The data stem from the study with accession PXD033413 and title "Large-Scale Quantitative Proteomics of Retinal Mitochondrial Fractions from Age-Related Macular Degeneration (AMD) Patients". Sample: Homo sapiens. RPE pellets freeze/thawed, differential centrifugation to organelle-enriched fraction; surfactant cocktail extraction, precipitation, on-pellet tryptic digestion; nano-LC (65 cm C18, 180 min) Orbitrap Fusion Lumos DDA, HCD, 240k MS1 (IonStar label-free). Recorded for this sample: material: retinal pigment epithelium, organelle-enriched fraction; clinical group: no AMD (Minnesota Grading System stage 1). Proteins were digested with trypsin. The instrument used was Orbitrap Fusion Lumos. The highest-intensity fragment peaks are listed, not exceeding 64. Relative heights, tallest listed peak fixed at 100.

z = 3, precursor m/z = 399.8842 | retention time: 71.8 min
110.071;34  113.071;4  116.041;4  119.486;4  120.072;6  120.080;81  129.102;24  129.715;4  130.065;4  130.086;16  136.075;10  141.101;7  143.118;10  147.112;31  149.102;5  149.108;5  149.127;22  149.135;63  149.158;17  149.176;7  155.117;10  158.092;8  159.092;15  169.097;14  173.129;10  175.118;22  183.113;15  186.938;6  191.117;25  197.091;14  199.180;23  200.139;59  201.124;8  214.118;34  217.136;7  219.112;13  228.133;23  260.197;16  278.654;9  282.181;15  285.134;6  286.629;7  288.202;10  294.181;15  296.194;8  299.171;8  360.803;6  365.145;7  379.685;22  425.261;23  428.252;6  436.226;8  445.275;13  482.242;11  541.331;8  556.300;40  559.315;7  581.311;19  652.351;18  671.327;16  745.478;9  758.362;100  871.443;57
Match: VNILSDMHLR (confidence 0.99)
Formula: C51H88N16O15S; Monoisotopic mass: 1196.6336 Da; Error: -2.3 ppm; Intensity explained: 36%; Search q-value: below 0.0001; Protein match: RNA-binding protein FXR1 (FXR1, P51114); Position in protein: 181-190; Measured neutral mass: 1196.631 Da; Residues whose order the peaks leave open: V1-N2
Peak identities:
| m/z | ion |
|---|---|
| 758.362 | y(6) |
| 871.443 | y(7) |
| 556.300 | y(4) |
| 110.071 | imm H |
| 214.118 | b(2) |
| 425.261 | y(3) |
| 379.685 | y(6)++ |
| 175.118 | y(1) |
| 671.327 | y(5) |
| 197.091 | b(2)-NH3 |
| 288.202 | y(2) |
| 278.654 | y(4)++ |
| 436.226 | y(7)++ |
| 158.092 | y(1)-NH3 |
| 428.252 | int NILS |